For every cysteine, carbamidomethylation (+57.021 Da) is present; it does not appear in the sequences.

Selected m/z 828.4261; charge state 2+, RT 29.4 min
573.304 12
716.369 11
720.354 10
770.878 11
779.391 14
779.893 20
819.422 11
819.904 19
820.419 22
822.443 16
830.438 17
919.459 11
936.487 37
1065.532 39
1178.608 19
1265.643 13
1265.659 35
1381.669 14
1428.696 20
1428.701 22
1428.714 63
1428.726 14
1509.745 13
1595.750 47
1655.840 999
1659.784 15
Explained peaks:
mz,ion
1655.84,p
1428.71,y11
1065.53,y8
936.49,y7
819.90,p-NH3++
1178.61,y9
822.44,y6
1381.67,b11
1265.64,y10
573.30,b5-H2O
919.46,y7-NH3
819.42,p-H2O++
720.35,b6
Match: VQYSIENYRVEQK
Chance of being right: 99%
PTMs: none
Theoretical neutral mass: 1654.8315 Da
Intensity explained: 83%
Source protein: DNA-directed RNA polymerase subunit alpha (rpoA, A0A3M7LGB1)
Position in protein: 180-192
Measured neutral mass: 1654.838 Da
Order not fixed by the main ion series: V1-Q2, Y8-E11, Q12-K13

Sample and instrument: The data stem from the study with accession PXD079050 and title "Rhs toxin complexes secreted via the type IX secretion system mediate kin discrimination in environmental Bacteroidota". The sample derives from Chryseobacterium nematophagum. Experimental condition: material: culture supernatant (secreted proteins); genotype: wild type; time: overnight culture; extract: TCA precipitation. The protease used was trypsin. Acquisition instrument: timsTOF HT.